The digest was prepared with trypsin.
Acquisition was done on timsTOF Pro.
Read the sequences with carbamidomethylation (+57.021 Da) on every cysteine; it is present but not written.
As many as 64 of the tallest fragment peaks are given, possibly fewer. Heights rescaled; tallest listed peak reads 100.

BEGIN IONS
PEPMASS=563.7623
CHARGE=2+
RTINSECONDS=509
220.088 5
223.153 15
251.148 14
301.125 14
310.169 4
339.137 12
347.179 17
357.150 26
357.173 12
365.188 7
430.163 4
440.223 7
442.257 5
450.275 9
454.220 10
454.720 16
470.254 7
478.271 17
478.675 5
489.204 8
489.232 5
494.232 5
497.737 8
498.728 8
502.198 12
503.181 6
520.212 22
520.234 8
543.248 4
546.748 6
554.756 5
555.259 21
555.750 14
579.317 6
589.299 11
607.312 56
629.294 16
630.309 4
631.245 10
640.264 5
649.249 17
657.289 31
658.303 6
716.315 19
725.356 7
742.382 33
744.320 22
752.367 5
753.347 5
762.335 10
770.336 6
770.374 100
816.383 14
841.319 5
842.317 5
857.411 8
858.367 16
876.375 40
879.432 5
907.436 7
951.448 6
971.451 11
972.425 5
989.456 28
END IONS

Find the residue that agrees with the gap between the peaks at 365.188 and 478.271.
Observed 113.083, residue mass 113.084, matched to leucine or isoleucine (L/I).

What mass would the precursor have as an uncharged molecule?
The calculation (m/z − 1.00728) × 2 returns 1125.510 Da.

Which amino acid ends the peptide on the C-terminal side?
Asparagine (N).

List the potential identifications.
- HLNLEYHSN | confident

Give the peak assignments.
220.088 = y2; 223.153 = a2; 251.148 = b2; 301.125 = YH internal; 339.137 = y3-H2O; 347.179 = b3-H2O; 357.150 = y3; 357.173 = NLE internal; 365.188 = b3; 450.275 = a4; 454.220 = b7^2; 470.254 = LNLE internal; 478.271 = b4; 497.737 = b8^2; 502.198 = y4-H2O; 503.181 = y4-NH3; 520.212 = y4; 520.234 = NLEY internal; 543.248 = LEYH internal; 554.756 = parent-H2O^2; 579.317 = a5; 589.299 = b5-H2O; 607.312 = b5; 631.245 = y5-H2O; 649.249 = y5; 742.382 = a6; 744.320 = y6-H2O; 752.367 = b6-H2O; 753.347 = b6-NH3; 762.335 = y6; 770.374 = b6; 858.367 = y7-H2O; 876.375 = y7; 879.432 = a7; 907.436 = b7; 971.451 = y8-H2O; 972.425 = y8-NH3; 989.456 = y8

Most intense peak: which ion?
The annotation at m/z 770.374 is b6, which stands for the first 6 residues (HLNLEY), charge 1+.